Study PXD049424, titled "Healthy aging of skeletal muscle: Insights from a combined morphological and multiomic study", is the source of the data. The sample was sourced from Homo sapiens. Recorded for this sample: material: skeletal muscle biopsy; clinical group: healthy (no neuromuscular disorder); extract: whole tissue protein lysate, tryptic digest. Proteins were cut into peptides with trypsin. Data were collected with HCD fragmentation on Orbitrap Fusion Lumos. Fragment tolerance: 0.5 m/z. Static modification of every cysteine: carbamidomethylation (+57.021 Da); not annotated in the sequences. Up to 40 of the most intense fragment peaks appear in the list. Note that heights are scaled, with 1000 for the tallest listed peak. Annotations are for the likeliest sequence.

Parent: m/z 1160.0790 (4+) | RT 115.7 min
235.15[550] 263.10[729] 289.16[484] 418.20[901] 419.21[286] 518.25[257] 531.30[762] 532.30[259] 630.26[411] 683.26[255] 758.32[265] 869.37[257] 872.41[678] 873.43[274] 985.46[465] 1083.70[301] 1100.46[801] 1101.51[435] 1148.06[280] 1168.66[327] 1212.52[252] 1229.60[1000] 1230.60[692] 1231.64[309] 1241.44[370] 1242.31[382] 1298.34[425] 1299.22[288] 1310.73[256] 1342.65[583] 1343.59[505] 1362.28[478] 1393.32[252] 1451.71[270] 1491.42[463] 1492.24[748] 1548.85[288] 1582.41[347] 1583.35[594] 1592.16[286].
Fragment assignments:
289.16	y2+
418.20	y3+
531.30	y4+
630.26	y5+
758.32	y6+
872.41	y7+
985.46	y8+
1100.46	y9+
1229.60	y10+
1342.65	y11+
263.10	b2+
683.26	b6+
869.37	b7+
1241.44	b20++
1298.34	b21++
1362.28	b22++
1491.42	b24++
1212.52	y10-NH3+
518.25	b5-H2O+
1582.41	b26-H2O++
235.15	a2+
419.21	y3+ isotope
532.30	y4+ isotope
873.43	y7+ isotope
1101.51	y9+ isotope
1230.60	y10+ isotope
1343.59	y11+ isotope
Match: VYVSSFWPQEYKPDTHQELFLQEEISLLEDLNQVIENR as its M+1 isotope
Estimated probability: 0.85
Theoretical neutral mass: 4635.2809 Da
Measured neutral mass: 4636.287 Da (M+1 peak)